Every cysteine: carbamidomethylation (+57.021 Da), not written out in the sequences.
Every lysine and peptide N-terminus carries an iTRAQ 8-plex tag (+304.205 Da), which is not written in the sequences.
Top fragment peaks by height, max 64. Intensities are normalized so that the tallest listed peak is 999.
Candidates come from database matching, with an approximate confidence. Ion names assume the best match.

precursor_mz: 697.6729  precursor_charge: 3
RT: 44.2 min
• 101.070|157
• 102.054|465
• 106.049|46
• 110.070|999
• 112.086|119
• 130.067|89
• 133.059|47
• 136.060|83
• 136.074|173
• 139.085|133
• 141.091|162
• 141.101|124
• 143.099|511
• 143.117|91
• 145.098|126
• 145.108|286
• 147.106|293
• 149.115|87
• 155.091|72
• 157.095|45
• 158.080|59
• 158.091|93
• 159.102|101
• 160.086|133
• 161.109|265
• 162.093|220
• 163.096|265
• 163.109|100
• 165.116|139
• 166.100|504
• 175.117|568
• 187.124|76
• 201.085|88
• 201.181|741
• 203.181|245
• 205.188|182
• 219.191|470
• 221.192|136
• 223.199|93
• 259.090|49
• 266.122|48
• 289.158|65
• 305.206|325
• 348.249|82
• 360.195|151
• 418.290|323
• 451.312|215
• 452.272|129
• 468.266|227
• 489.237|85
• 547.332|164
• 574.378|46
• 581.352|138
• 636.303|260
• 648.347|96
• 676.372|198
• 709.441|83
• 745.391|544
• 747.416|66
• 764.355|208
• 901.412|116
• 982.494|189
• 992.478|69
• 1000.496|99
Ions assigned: y1 at 175.117, y2 at 289.158, y3 at 360.195, y4 at 489.237, y5 at 636.303, y6 at 764.355, y7 at 901.412, b1 at 418.290, b2 at 547.332, b3 at 676.372, b4 at 747.416, y1-NH3 at 158.091, imm Q at 101.070, imm E at 102.054, imm H at 110.070, imm R-NH3 at 112.086, intact tag at 305.206
Best candidate: LEEAEGGAEHQFEANR
Estimated probability: 0.99
Competing matches: nothing close
Modifications: only the fixed ones | Mass error: -0.1 ppm | Bond coverage: 11 of 15 | Precursor neutral mass: 2089.997 Da | Residues whose order the peaks leave open: E5-E9

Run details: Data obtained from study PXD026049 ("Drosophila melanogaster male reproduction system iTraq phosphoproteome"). Sample from Drosophila melanogaster. The study asks how Wolbachia (wMel) infection changes the phosphoproteome of the male reproductive system of Drosophila melanogaster, in relation to spermatogenesis. Male reproductive systems from Wolbachia-infected flies and uninfected (Wolbachia-free) flies were compared in three biological replicates each using iTRAQ labelling and phosphopeptide enrichment. The sample: material: male reproductive system (testis, accessory gland, ejaculatory duct, ejaculatory bulb); extract: TiO2 phosphopeptide enrichment; mixed conditions: Wolbachia wMel-infected and uninfected males, 3 replicates each. Proteins were subjected to digestion with trypsin. Fragmentation: HCD; instrument: Q Exactive HF.